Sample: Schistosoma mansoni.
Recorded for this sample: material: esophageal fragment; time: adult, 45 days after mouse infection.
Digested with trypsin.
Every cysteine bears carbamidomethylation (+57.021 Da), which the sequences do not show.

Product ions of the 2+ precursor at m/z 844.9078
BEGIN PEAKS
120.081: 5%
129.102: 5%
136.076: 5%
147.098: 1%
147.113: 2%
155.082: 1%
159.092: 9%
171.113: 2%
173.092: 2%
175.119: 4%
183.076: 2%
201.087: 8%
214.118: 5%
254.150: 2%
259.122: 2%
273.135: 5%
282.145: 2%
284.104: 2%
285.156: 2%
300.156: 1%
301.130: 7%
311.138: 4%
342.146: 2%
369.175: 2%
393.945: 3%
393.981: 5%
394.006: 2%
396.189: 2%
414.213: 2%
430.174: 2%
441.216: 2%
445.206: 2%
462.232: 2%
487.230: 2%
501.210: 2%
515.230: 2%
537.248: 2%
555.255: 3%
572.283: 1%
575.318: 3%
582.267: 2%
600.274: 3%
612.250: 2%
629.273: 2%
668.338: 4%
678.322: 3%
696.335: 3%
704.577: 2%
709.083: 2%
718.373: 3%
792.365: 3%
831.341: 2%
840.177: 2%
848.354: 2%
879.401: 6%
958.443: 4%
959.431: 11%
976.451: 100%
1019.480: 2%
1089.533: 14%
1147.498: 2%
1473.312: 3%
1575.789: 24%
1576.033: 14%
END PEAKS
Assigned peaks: 147.11: y1; 462.23: y4; 575.32: y5; 792.37: y7; 879.40: y8; 976.45: y9; 1089.53: y10; 201.09: b2; 300.16: b3; 600.27: b5; 129.10: y1-H2O; 445.21: y4-NH3; 958.44: y9-H2O; 959.43: y9-NH3; 183.08: b2-H2O; 282.15: b3-H2O; 396.19: b4-H2O; 582.27: b5-H2O; 696.34: b6-NH3; 173.09: a2; 572.28: a5; 171.11: internal-AV; 214.12: internal-VN; 273.14: internal-NW-CO; 285.16: internal-AVN; 301.13: internal-NW; 414.21: internal-NWL; 515.23: internal-PSGCL; 629.27: internal-PSGCLN; 159.09: imm W
Leading candidate: EAVNWLPSGCLNSNK, probability 0.99
Modified residues: only the fixed ones
Elemental formula: C72H113N21O24S
Matched intensity: 65%
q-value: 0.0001
Observed mass: 1687.801 Da
Residues whose order the peaks leave open: E1-A2, N4-W5, G9-C10, N12-N14